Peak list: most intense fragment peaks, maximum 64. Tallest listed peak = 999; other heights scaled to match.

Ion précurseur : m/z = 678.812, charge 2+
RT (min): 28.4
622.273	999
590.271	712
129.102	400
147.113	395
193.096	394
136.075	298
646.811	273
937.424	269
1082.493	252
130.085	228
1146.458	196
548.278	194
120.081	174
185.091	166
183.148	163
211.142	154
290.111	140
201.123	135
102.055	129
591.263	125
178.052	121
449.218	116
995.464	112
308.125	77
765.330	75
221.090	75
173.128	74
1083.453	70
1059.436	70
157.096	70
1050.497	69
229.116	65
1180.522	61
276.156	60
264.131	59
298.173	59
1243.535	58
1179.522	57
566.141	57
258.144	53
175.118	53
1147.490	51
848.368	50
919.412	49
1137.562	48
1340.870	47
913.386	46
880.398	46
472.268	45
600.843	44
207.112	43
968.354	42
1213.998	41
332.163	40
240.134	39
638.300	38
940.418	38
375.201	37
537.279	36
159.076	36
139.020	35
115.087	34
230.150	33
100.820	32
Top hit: IPSFM[+15.9949]NDM[+15.9949]LEK (50%); or LPSFM[+15.9949]NDM[+15.9949]LEK (50%)
Ion assignments (best match): {"y1": 147.113, "y2": 276.156, "y6": 765.330, "y8": 1059.436, "y9": 1146.458, "y10": 1243.535, "y10 2+": 622.273, "b2": 211.142, "b3": 298.173, "y1-H2O": 129.102, "y1-NH3": 130.085, "y2-H2O": 258.144, "y4-CH4SO": 472.268, "y7-CH4SO": 848.368, "y10-CH4SO": 1179.522, "a2": 183.148, "precursor-CH4SO 2+": 646.811, "imm E": 102.055, "imm F": 120.081, "y10-CH4SO isotope": 1180.522}

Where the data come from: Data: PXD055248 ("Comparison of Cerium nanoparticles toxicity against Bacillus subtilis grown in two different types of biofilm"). This sample is of Bacillus subtilis origin. Cell pellets lysed in urea/CTAB buffer, proteins embedded in photopolymerised polyacrylamide plugs, reduced, alkylated, in-gel trypsin digestion; nanoLC C18 (nanoACQUITY) coupled to Q Exactive Plus, positive mode, top-10 data-dependent HCD. Experimental condition: strain: NCIB3610. Proteolysis: trypsin.